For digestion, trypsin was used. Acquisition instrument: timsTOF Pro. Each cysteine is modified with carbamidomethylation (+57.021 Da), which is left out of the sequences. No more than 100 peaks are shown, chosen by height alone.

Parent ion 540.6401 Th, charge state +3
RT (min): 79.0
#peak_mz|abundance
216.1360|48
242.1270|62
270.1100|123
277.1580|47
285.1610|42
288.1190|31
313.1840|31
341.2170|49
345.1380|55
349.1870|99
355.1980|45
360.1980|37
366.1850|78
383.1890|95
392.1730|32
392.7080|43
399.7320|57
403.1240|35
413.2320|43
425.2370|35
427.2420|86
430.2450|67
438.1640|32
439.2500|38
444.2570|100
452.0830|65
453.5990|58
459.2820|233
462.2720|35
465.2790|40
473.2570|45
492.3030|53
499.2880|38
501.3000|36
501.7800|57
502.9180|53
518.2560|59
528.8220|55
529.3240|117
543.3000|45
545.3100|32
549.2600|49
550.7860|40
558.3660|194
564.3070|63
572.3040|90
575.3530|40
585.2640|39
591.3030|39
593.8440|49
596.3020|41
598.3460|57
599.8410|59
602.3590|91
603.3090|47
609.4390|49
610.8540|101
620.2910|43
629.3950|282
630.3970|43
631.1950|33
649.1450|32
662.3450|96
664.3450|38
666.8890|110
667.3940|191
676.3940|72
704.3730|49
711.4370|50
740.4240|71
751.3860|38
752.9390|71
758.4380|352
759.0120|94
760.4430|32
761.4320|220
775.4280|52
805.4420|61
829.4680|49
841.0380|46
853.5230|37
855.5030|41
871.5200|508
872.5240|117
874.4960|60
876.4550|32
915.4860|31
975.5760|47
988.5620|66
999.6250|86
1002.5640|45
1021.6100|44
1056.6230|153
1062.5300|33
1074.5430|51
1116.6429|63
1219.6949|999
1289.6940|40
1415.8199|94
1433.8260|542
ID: DATLYGKLEAVLQAK
P(correct): 0.99
Modified residues: none; Molecular formula: C73H122N18O23; Calculated monoisotopic mass: 1618.8930 Da; Matched intensity: 53%; Cleavages seen: 11 of 14; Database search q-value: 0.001; Precursor neutral mass: 1618.898 Da; Residues the ladder does not order: L12-K15
Peak identities: 459.2820 y4, 558.3660 y5, 629.3950 y6, 758.4380 y7, 871.5200 y8, 999.6250 y9, 1056.6230 y10, 528.8220 y10 2+, 1219.6949 y11, 666.8890 y12 2+, 1433.8260 y13, 752.9390 y14 2+, 288.1190 b3, 1062.5300 b10, 740.4240 y7-H2O, 853.5230 y8-H2O, 1415.8199 y13-H2O, 270.1100 b3-H2O, 383.1890 b4-H2O, 366.1850 b7-H2O 2+, 572.3040 b11-H2O 2+, 313.1840 LQA internal, 341.2170 VLQ internal, 349.1870 YGK internal, 462.2720 LYGK internal, 630.3970 y6 13C, 872.5240 y8 13C